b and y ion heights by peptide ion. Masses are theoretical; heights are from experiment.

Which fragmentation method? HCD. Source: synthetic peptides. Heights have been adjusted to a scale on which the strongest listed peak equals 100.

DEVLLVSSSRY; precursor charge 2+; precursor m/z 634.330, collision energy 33
<peaks>
> [182.081, 3] <y1>
> [245.077, 100] <b2>
> [338.182, 2] <y2>
> [344.145, 87] <b3>
> [425.214, 6] <y3>
> [457.229, 35] <b4>
> [512.246, 19] <y4>
> [570.313, 12] <b5>
> [599.278, 82] <y5>
> [669.382, 2] <b6>
> [698.347, 100] <y6>
> [811.431, 90] <y7>
> [924.515, 61] <y8>
> [1023.583, 10] <y9>
> [1086.579, 7] <b10>
</peaks>

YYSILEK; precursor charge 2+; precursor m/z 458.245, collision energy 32
<peaks>
> [147.113, 23] <y1>
> [276.155, 38] <y2>
> [327.134, 11] <b2>
> [376.713, 1] <y6²⁺>
> [389.239, 51] <y3>
> [414.166, 3] <b3>
> [502.324, 11] <y4>
> [527.250, 1] <b4>
> [589.356, 100] <y5>
> [752.419, 43] <y6>
</peaks>

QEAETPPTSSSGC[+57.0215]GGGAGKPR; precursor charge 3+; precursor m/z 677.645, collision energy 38
<peaks>
> [175.119, 24] <y1>
> [258.108, 22] <b2>
> [272.172, 24] <y2>
> [329.146, 13] <b3>
> [350.198, 6] <y8²⁺>
> [457.288, 8] <y4>
> [642.368, 12] <y7>
> [688.323, 24] <y15²⁺>
> [699.390, 31] <y8>
> [736.849, 100] <y16²⁺>
> [859.420, 12] <y9>
> [916.442, 27] <y10>
> [1003.474, 22] <y11>
> [1090.506, 11] <y12>
> [1177.538, 14] <y13>
> [1375.638, 18] <y15>
</peaks>

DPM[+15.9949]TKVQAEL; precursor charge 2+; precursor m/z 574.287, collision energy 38
<peaks>
> [132.102, 100] <y1>
> [213.087, 20] <b2>
> [261.145, 9] <y2>
> [332.182, 5] <y3>
> [360.122, 20] <b3>
> [460.240, 7] <y4>
> [461.170, 35] <b4>
> [468.247, 2] <y8²⁺>
> [516.773, 8] <y9²⁺>
> [589.265, 12] <b5>
> [687.404, 7] <y6>
> [688.333, 18] <b6>
> [788.451, 11] <y7>
> [816.392, 8] <b7>
> [887.429, 7] <b8>
> [935.487, 5] <y8>
</peaks>

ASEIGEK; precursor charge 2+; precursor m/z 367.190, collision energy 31
<peaks>
> [147.113, 94] <y1>
> [159.076, 37] <b2>
> [276.155, 15] <y2>
> [333.177, 100] <y3>
> [446.261, 77] <y4>
> [575.304, 40] <y5>
> [662.336, 58] <y6>
</peaks>

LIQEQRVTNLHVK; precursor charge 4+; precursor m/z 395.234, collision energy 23
<peaks>
> [147.113, 13] <y1>
> [227.175, 34] <b2>
> [246.181, 7] <y2>
> [305.687, 2] <y5²⁺>
> [355.234, 2] <b3>
> [365.552, 13] <y9³⁺>
> [383.240, 9] <y3>
> [408.567, 2] <y10³⁺>
> [451.253, 100] <y11³⁺>
> [483.796, 10] <y8²⁺>
> [488.948, 72] <y12³⁺>
> [496.324, 3] <y4>
> [547.825, 26] <y9²⁺>
> [610.367, 12] <y5>
> [612.335, 71] <b5>
> [612.346, 71] <y10²⁺>
> [676.376, 38] <y11²⁺>
> [711.415, 11] <y6>
</peaks>

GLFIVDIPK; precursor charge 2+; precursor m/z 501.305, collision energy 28
<peaks>
> [147.113, 4] <y1>
> [171.113, 26] <b2>
> [244.166, 44] <y2>
> [318.181, 37] <b3>
> [342.718, 2] <y6²⁺>
> [357.250, 11] <y3>
> [416.252, 38] <y7²⁺>
> [431.265, 7] <b4>
> [472.277, 16] <y4>
> [472.794, 2] <y8²⁺>
> [530.334, 1] <b5>
> [571.345, 100] <y5>
> [645.361, 2] <b6>
> [684.429, 69] <y6>
> [758.445, 1] <b7>
> [831.497, 78] <y7>
</peaks>

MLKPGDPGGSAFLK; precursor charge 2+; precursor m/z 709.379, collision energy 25
<peaks>
> [147.113, 6] <y1>
> [245.132, 10] <b2>
> [373.227, 8] <b3>
> [523.269, 9] <y11²⁺>
> [579.784, 2] <b12²⁺>
> [587.317, 45] <y12²⁺>
> [642.328, 18] <b6>
> [643.859, 4] <y13²⁺>
> [776.430, 42] <y8>
> [948.479, 3] <y10>
> [1045.531, 100] <y11>
> [1158.561, 3] <b12>
> [1173.626, 3] <y12>
> [1271.645, 3] <b13>
</peaks>

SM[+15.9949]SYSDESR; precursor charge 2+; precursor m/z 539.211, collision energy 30
<peaks>
> [175.119, 15] <y1>
> [235.075, 33] <b2>
> [262.151, 8] <y2>
> [322.107, 8] <b3>
> [391.194, 17] <y3>
> [506.221, 8] <y4>
> [593.253, 29] <y5>
> [756.316, 31] <y6>
> [843.348, 100] <y7>
</peaks>

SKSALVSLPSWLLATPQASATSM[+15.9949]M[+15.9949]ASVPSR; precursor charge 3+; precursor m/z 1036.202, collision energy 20
<peaks>
> [175.119, 10] <y1>
> [216.134, 4] <b2>
> [359.204, 100] <y3>
> [458.272, 5] <y4>
> [487.287, 4] <b5>
> [545.304, 8] <y5>
> [586.356, 11] <b6>
> [628.784, 4] <y12²⁺>
> [691.906, 6] <b13²⁺>
> [727.424, 7] <b14²⁺>
> [776.858, 74] <y15²⁺>
> [786.472, 23] <b8>
> [827.382, 20] <y16²⁺>
> [862.901, 5] <y17²⁺>
> [910.412, 6] <y8>
> [919.443, 4] <y18²⁺>
> [926.022, 5] <b18²⁺>
> [970.557, 4] <b10>
> [997.444, 10] <y9>
> [1055.581, 4] <b21²⁺>
> [1098.492, 12] <y10>
> [1161.067, 11] <y22²⁺>
> [1169.529, 17] <y11>
> [1217.609, 5] <y23²⁺>
> [1256.561, 16] <y12>
> [1281.651, 5] <b25²⁺>
> [1325.167, 5] <b26²⁺>
> [1327.598, 4] <y13>
> [1374.701, 14] <b27²⁺>
> [1453.841, 9] <b14>
> [1552.709, 35] <y15>
> [1554.889, 23] <b15>
> [1653.757, 6] <y16>
> [1724.794, 6] <y17>
</peaks>

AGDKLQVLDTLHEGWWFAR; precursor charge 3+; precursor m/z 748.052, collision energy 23
<peaks>
> [175.119, 22] <y1>
> [244.093, 4] <b3>
> [372.188, 36] <b4>
> [393.224, 8] <y3>
> [485.272, 41] <b5>
> [521.282, 18] <b10²⁺>
> [544.757, 60] <y8²⁺>
> [579.304, 24] <y4>
> [601.299, 21] <y9²⁺>
> [613.330, 25] <b6>
> [646.354, 80] <b12²⁺>
> [651.823, 83] <y10²⁺>
> [709.336, 23] <y11²⁺>
> [710.875, 100] <b13²⁺>
> [712.399, 34] <b7>
> [739.386, 54] <b14²⁺>
> [765.383, 7] <y5>
> [765.878, 38] <y12²⁺>
> [815.412, 38] <y13²⁺>
> [822.405, 85] <y6>
> [825.483, 7] <b8>
> [832.426, 19] <b15²⁺>
> [879.442, 77] <y14²⁺>
> [925.465, 10] <b16²⁺>
> [935.984, 87] <y15²⁺>
> [940.510, 49] <b9>
> [951.447, 68] <y7>
> [1034.518, 29] <b18²⁺>
> [1088.506, 44] <y8>
> [1154.642, 22] <b11>
</peaks>

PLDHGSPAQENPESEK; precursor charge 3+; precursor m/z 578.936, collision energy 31
<peaks>
> [147.113, 14] <y1>
> [211.144, 2] <b2>
> [260.629, 4] <b5²⁺>
> [276.155, 3] <y2>
> [295.145, 19] <y5²⁺>
> [304.145, 17] <b6²⁺>
> [326.171, 3] <b3>
> [352.167, 5] <y6²⁺>
> [352.672, 24] <b7²⁺>
> [363.187, 17] <y3>
> [388.190, 26] <b8²⁺>
> [452.220, 37] <b9²⁺>
> [463.230, 6] <b4>
> [480.717, 4] <y8²⁺>
> [492.230, 5] <y4>
> [516.741, 20] <b10²⁺>
> [520.251, 6] <b5>
> [564.762, 21] <y10²⁺>
> [573.762, 8] <b11²⁺>
> [589.283, 100] <y5>
> [607.283, 52] <b6>
> [608.278, 14] <y11²⁺>
> [703.326, 36] <y6>
> [704.336, 15] <b7>
> [705.318, 2] <y13²⁺>
> [775.373, 48] <b8>
> [819.374, 12] <y15²⁺>
> [832.368, 45] <y7>
> [903.432, 16] <b9>
> [960.427, 20] <y8>
> [1031.464, 8] <y9>
> [1032.474, 11] <b10>
> [1128.517, 3] <y10>
> [1146.517, 3] <b11>
</peaks>

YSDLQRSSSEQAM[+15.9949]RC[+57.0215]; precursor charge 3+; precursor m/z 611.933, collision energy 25
<peaks>
> [179.048, 56] <y1>
> [251.103, 79] <b2>
> [335.150, 22] <y2>
> [366.130, 62] <b3>
> [449.181, 10] <y7²⁺>
> [469.222, 16] <b8²⁺>
> [479.214, 16] <b4>
> [482.185, 46] <y3>
> [512.738, 13] <b9²⁺>
> [553.222, 80] <y4>
> [577.260, 73] <b10²⁺>
> [607.272, 100] <b5>
> [614.264, 28] <y10²⁺>
> [641.289, 24] <b11²⁺>
> [676.807, 15] <b12²⁺>
> [678.293, 48] <y11²⁺>
> [681.281, 60] <y5>
> [734.835, 35] <y12²⁺>
> [792.349, 69] <y13²⁺>
> [810.323, 14] <y6>
> [828.376, 30] <b14²⁺>
> [835.865, 46] <y14²⁺>
> [937.437, 12] <b8>
</peaks>